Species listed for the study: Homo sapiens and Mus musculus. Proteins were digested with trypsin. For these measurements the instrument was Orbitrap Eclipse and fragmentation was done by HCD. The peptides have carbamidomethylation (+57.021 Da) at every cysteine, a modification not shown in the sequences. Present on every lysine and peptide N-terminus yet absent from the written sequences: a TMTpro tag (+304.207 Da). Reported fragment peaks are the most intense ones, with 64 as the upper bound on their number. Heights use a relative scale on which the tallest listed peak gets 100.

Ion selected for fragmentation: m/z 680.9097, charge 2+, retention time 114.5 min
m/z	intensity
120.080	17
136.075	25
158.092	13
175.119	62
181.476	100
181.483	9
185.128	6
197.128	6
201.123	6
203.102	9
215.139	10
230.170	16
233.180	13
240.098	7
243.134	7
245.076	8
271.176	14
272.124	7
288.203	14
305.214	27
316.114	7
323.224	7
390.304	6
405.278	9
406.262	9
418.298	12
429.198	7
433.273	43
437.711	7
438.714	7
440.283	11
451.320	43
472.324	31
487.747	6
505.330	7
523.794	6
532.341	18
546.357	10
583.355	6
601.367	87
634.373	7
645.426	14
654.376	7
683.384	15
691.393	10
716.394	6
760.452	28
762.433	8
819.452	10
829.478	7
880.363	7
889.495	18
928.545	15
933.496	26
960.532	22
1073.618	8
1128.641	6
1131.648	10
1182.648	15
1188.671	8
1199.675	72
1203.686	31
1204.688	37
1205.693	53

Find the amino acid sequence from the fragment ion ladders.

With a charge of 2+, the precursor at m/z 680.9097 amounts to 1359.805 Da as a neutral molecule.

y series | from C-terminus | start H2O + H+ (19.018):
y1 175.119: +156.101 = R
y2 288.203: +113.084 = L/I
y4 472.324: +184.121 = a gap that may be A + L/I (this step gives no order)
y5 601.367: +129.043 = E
y6 716.394: +115.027 = D
y7 829.478: +113.084 = L/I
y8 928.545: +99.067 = V
From: last y ion; to: whole peptide (MH+); difference: 432.27 = Q with the terminal +304.21

b ladder (N-terminus first), start = proton (1.007):
b1 433.273: +432.266 = Q with the terminal +304.21
b2 532.341: +99.068 = V
b3 645.426: +113.085 = L/I
b4 760.452: +115.026 = D
b5 889.495: +129.043 = E
b6 960.532: +71.037 = A
b7 1073.618: +113.086 = L/I
Delta (MH+ - H2O - last b): 269.18 = a gap that may be L/I + R (this step gives no order)

QVLDEALLR is the matched peptide, and its calculated mass is 1359.805 Da. The masses do not tell L from I, so that choice is not read from the ladders.

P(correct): 99%
Explained peaks: 175.119 = y(1) +R, 288.203 = y(2) +L, 472.324 = y(4) +AL, 601.367 = y(5) +E, 716.394 = y(6) +D, 829.478 = y(7) +L, 928.545 = y(8) +V, 433.273 = b(1) +Q, 532.341 = b(2) +V, 645.426 = b(3) +L, 760.452 = b(4) +D, 889.495 = b(5) +E, 960.532 = b(6) +A, 1073.618 = b(7) +L, 158.092 = y(1)-NH3, 271.176 = y(2)-NH3, 583.355 = y(5)-H2O, 405.278 = a(1), 316.114 = int DEA, 429.198 = int LDEA, 305.214 = intact tag